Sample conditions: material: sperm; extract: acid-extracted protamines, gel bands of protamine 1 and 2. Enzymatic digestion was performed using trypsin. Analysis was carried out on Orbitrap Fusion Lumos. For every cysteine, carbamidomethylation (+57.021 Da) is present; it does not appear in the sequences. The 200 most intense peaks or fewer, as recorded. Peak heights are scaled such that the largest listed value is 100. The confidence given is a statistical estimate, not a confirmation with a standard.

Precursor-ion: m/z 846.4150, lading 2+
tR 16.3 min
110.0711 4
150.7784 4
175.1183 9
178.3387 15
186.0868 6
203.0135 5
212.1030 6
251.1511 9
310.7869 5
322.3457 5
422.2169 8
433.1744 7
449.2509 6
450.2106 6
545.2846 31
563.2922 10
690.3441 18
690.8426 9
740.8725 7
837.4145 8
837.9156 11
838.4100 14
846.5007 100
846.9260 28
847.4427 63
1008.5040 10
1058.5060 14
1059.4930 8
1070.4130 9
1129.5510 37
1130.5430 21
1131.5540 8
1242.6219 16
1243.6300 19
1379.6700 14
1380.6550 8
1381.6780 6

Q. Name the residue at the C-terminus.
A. Residue: arginine (R).

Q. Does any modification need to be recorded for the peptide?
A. No reportable modification.

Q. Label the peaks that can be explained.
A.
- 175.1183: y1 +R
- 545.2846: y4 +PWS
- 1058.5060: y8
- 1129.5510: y9 +A
- 1242.6219: y10 +L
- 1379.6700: y11 +H
- 690.3441: y11^2
- 740.8725: y12^2 +T
- 212.1030: b2 +NP
- 450.2106: b4 +TH
- 563.2922: b5 +L
- 422.2169: a4
- 837.4145: parent-H2O^2
- 837.9156: parent-NH3^2
- 251.1511: int. HL
- 449.2509: int. PTHL
- 110.0711: imm H
- 690.8426: y11^2 M+1
- 838.4100: parent-NH3^2 M+1
- 1243.6300: y10 M+1

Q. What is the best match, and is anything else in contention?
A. NPTHLAQQQEPWSR (0.99)